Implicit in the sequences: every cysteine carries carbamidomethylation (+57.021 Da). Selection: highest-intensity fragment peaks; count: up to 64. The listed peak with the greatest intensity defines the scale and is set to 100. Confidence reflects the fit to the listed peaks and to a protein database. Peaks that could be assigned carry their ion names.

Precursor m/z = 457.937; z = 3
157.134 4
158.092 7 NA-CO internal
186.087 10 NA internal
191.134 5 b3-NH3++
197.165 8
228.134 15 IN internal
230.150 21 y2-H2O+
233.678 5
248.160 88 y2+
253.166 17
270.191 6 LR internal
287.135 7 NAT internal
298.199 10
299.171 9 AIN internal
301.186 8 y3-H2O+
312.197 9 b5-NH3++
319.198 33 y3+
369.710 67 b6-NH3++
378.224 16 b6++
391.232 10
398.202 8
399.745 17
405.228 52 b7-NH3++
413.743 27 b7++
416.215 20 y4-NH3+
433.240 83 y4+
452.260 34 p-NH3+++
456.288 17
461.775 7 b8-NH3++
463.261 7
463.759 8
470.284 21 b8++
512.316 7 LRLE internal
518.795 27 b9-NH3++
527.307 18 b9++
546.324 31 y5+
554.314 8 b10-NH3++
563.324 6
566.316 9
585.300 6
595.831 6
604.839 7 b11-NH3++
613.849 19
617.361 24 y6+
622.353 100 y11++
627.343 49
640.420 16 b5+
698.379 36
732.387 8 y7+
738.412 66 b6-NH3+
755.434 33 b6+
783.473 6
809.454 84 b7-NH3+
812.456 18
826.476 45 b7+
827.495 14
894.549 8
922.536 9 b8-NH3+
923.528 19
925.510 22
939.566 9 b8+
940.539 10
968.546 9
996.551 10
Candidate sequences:
1. KLRLEDAINATK - 0.40
2. KLRIEDALNATK - 0.40
3. KLRLEDALNATK - 0.15
I/L variants: identical fragment masses.
Neutral mass: 1370.789 Da

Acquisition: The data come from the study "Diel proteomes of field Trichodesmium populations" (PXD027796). Conditions of this sample: organism: Trichodesmium; material: colonies of mixed morphology; setting: open ocean surface, subtropical Atlantic; extract: SDS protein extract, tryptic digest. Peptides were generated by digestion with trypsin. Acquisition instrument: Q Exactive HF.